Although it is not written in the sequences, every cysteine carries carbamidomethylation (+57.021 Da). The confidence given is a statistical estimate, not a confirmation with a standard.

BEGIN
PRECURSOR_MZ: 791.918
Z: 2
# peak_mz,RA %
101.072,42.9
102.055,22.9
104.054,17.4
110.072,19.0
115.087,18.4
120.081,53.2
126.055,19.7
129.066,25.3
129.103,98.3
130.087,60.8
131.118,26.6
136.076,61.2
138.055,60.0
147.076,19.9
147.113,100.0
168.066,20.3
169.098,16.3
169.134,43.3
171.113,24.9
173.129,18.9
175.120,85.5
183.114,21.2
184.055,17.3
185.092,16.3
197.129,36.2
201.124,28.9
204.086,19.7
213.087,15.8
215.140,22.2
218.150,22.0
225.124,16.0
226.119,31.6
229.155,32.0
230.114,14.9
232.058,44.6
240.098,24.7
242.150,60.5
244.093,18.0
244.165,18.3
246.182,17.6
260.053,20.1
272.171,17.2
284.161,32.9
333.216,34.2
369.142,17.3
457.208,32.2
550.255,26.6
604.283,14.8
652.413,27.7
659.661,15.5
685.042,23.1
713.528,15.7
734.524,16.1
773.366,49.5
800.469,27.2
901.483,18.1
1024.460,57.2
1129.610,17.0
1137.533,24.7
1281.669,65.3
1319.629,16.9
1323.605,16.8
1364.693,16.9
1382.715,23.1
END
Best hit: LSTPSTGGSVDIISVK plus a sodium ion in place of a proton (+21.982 Da), site not determined, 0.40
Measured neutral mass: 1581.821 Da
Peak labels: 147.11: y1 | 246.18: y2 | 333.22: y3 | 1281.67: y13 | 1382.72: y14 | 201.12: b2 | 1024.46: b11 | 1137.53: b12 | 129.10: y1-H2O | 130.09: y1-NH3 | 229.16: y2-NH3 | 183.11: b2-H2O | 284.16: b3-H2O | 173.13: a2

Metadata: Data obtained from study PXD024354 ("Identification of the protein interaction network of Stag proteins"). The sample was sourced from Homo sapiens. Conditions of this sample: strain: HCT116 RAD21-mAID-mClover OsTIR1; material: chromatin-bound protein immunoprecipitate. Enzyme: trypsin. Instrument for these spectra: Q Exactive. Charge deconvolution was applied to those fragments whose charge was readable.